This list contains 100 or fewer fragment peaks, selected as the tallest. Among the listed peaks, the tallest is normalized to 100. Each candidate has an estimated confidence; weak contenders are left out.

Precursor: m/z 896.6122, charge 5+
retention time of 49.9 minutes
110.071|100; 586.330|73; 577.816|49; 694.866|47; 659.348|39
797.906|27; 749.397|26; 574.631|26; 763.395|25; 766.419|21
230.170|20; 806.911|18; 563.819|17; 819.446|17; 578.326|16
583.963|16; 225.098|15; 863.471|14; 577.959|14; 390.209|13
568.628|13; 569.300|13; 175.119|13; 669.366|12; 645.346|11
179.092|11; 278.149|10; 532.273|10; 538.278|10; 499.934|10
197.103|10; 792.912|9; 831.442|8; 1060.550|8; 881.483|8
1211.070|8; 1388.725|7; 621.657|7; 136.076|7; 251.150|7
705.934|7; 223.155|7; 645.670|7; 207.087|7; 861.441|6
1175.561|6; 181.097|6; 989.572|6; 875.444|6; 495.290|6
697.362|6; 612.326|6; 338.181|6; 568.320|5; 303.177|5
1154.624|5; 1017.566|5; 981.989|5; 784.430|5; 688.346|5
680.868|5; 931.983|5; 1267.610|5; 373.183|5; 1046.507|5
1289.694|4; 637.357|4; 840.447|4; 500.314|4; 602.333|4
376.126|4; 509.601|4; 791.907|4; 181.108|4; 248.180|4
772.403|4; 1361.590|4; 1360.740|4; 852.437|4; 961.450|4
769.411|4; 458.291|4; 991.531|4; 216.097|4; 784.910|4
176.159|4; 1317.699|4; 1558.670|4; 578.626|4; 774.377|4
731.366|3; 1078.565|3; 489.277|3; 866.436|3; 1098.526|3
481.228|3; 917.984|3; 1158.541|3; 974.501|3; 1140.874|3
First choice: [TMT6plex]-NRPGLSYHYAHSHLAEEEGEDK[TMT6plex]EDS[Phospho]QPPT[Phospho]PVSQR (possible, 55%); alternatively [TMT6plex]-NRPGLSYHYAHS[Phospho]HLAEEEGEDK[TMT6plex]EDSQPPT[Phospho]PVSQR (possible, 45%)
The site of the modification is ambiguous.
Taxon: Homo sapiens | Observed mass: 4478.025 Da
Ion assignments (top candidate):
m/z 110.071: immonium H
m/z 586.330: y5
m/z 577.816: b8++
m/z 694.866: b10++
m/z 659.348: b9++
m/z 797.906: b12-H2O++
m/z 763.395: b11++
m/z 766.419: y7-H3PO4
m/z 230.170: tag ion
m/z 806.911: b12++
m/z 583.963: b13+++
m/z 225.098: int HS
m/z 863.471: y8-H3PO4
m/z 390.209: y3
m/z 569.300: y5-NH3
m/z 175.119: y1
m/z 669.366: y6-H3PO4
m/z 538.278: b12+++
m/z 197.103: int HS-CO
m/z 1388.725: b10
m/z 621.657: b14+++
m/z 136.076: immonium Y
m/z 251.150: int HL
m/z 223.155: int HL-CO
m/z 207.087: int HS-H2O
m/z 989.572: a7
m/z 875.444: b13++
m/z 338.181: int SHL
m/z 568.320: y5-H2O
m/z 303.177: y2
m/z 1154.624: b8
m/z 1017.566: b7
m/z 688.346: b16+++
m/z 931.983: b14++
m/z 373.183: y3-NH3
m/z 1289.694: a9
m/z 637.357: b4-NH3
m/z 500.314: b2
m/z 602.333: int EDK[TMT6plex]
m/z 376.126: int PPT[Phospho]
m/z 961.450: y8
m/z 991.531: y9-H3PO4
m/z 216.097: int SQ
m/z 1317.699: b9
m/z 774.377: b18+++
m/z 731.366: b17+++
m/z 489.277: y4
m/z 866.436: b13-H2O++
m/z 481.228: y8++

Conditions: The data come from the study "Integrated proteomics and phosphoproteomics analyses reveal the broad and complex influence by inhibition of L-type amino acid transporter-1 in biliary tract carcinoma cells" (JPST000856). Sample from Homo sapiens. Digestion: trypsin. Instrument: Q Exactive.